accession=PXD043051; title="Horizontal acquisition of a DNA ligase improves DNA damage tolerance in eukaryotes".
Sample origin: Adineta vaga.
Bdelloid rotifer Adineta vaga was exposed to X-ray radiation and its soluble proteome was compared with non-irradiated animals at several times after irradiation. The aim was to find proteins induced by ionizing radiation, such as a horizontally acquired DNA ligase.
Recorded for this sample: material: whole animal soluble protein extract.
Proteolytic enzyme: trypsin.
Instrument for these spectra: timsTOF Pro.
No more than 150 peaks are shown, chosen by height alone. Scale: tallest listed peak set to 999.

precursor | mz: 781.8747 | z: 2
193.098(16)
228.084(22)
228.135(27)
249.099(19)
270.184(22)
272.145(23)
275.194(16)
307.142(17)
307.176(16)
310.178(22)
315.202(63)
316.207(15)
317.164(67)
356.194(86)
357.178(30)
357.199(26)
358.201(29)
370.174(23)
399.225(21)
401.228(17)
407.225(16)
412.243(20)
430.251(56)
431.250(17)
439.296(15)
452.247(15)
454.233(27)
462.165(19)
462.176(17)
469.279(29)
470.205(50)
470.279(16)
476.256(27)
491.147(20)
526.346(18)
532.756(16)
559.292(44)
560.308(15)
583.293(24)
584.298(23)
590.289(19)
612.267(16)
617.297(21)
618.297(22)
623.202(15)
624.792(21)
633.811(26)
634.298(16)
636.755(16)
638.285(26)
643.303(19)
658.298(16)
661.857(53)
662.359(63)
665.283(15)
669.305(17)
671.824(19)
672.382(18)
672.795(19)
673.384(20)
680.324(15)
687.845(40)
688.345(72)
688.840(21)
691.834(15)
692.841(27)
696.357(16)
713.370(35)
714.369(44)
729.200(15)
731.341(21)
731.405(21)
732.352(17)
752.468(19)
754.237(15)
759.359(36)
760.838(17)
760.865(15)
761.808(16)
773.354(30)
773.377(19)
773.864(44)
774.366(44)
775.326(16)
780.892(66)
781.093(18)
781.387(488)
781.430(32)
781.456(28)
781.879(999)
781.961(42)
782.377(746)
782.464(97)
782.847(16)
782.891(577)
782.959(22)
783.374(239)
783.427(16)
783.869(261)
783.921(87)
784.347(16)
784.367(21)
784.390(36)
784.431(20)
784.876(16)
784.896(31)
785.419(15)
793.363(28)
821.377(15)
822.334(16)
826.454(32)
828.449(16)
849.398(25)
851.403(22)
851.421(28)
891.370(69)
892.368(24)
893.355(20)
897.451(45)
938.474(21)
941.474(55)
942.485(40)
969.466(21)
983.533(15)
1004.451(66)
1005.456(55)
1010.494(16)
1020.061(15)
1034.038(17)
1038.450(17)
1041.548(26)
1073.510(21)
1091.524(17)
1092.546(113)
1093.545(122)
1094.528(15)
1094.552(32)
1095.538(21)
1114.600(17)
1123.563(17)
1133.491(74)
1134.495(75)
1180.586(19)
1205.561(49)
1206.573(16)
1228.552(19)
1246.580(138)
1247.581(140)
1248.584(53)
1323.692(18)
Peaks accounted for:
p^2+ 781.879
p^2+ M+1 782.377
y10 M+1 1247.581
y10 1246.580
y9 M+1 1134.495
y9 1133.491
y7 891.370
b2 317.164
y8 1004.451
b3 430.251
y8 M+1 1005.456
y10 M+2 1248.584
b4 559.292
y11^2+ 687.845
p-NH3^2+ 773.354
y4 454.233
y7 M+1 892.368
y2 310.178
y5 617.297
y6 731.341
b3-H2O 412.243
b5 672.382
b3 M+1 431.250
b8-H2O 1091.524
Putative peptide: (cam)-MKLEIC(cam)NYSGYK
Match probability: 65%
Also possible: M(cam)KLEIC(cam)NYSGYK, probability 10%; MK(cam)LEIC(cam)NYSGYK, probability 10%